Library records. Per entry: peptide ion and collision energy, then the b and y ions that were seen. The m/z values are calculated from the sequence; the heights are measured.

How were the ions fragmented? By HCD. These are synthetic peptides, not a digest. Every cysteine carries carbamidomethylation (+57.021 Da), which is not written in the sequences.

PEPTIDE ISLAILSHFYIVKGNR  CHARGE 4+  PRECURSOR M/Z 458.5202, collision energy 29
mass 759.433 i 10000 id y13^2 | mass 667.372 i 9902 id y11^2 | mass 723.914 i 7002 id y12^2 | mass 201.123 i 5601 id b2 | mass 610.830 i 5298 id y10^2 |
mass 573.330 i 3401 id y15^3 | mass 567.314 i 2900 id y9^2 | mass 506.624 i 2400 id y13^3 | mass 482.945 i 2000 id y12^3 | mass 996.562 i 2000 id y8 |
mass 474.278 i 1899 id y4 | mass 849.494 i 1899 id y7 | mass 346.183 i 1500 id y3 | mass 385.245 i 1100 id b4 | mass 686.431 i 1100 id y6 |
mass 445.251 i 1000 id y11^3 | mass 544.319 i 900 id y14^3 | mass 175.119 i 700 id y1 | mass 287.177 i 700 id y5^2 | mass 378.545 i 600 id y9^3

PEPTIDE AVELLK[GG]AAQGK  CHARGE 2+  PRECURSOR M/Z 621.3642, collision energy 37
mass 171.113 i 10000 id b2 | mass 474.267 i 8901 id y5 | mass 300.155 i 8398 id b3 | mass 716.405 i 8101 id y6 | mass 829.489 i 6299 id y7 |
mass 204.134 i 4600 id y2 | mass 403.230 i 4299 id y4 | mass 147.113 i 3701 id y1 | mass 942.573 i 3501 id y8 | mass 332.193 i 3401 id y3 |
mass 1071.616 i 2800 id y9 | mass 413.239 i 1899 id b4 | mass 415.248 i 1300 id y7^2

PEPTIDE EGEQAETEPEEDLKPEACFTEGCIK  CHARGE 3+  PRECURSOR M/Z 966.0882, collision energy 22
mass 1011.961 i 10000 id y17^2 | mass 1127.006 i 4700 id y19^2 | mass 1191.527 i 4099 id y20^2 | mass 1227.046 i 2800 id y21^2 | mass 1076.482 i 2700 id y18^2 |
mass 720.336 i 1400 id y12^2 | mass 874.342 i 1400 id b8 | mass 515.210 i 1200 id b5 | mass 644.252 i 1100 id b6 | mass 444.173 i 600 id b4 |
mass 745.300 i 600 id b7 | mass 1291.075 i 500 id y22^2 | mass 316.114 i 400 id b3 | mass 1439.666 i 400 id y12 | mass 776.879 i 300 id y13^2 |
mass 834.392 i 300 id y14^2 | mass 187.071 i 200 id b2 | mass 1344.507 i 200 id b12 | mass 1457.591 i 200 id b13 | mass 898.913 i 100 id y15^2

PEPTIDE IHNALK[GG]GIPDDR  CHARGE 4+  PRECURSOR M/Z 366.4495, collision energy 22
mass 502.226 i 10000 id y4 | mass 251.616 i 7598 id y4^2 | mass 290.146 i 3000 id y2 | mass 436.230 i 2800 id b4 | mass 405.173 i 2700 id y3 |
mass 549.314 i 2500 id b5 | mass 424.741 i 2300 id b7^2 | mass 251.150 i 1200 id b2 | mass 396.230 i 1000 id b6^2 | mass 175.119 i 700 id y1 |
mass 457.738 i 700 id y7^2 | mass 365.193 i 600 id b3 | mass 481.283 i 400 id b8^2 | mass 791.452 i 400 id b6 | mass 848.474 i 400 id b7 |
mass 264.489 i 300 id b6^3 | mass 275.161 i 200 id b5^2 | mass 283.496 i 200 id b7^3 | mass 672.331 i 200 id y6 | mass 218.619 i 100 id b4^2 |
mass 366.868 i 100 id y9^3

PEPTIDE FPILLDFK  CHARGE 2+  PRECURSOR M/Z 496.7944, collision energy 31
mass 423.260 i 10000 id y7^2 | mass 294.181 i 8301 id y2 | mass 635.376 i 5601 id y5 | mass 748.460 i 5400 id y6 | mass 845.513 i 2900 id y7 |
mass 245.128 i 2500 id b2 | mass 522.292 i 1801 id y4 | mass 699.408 i 1500 id b6 | mass 147.113 i 1100 id y1 | mass 358.213 i 900 id b3 |
mass 409.208 i 800 id y3 | mass 471.297 i 400 id b4 | mass 374.734 i 300 id y6^2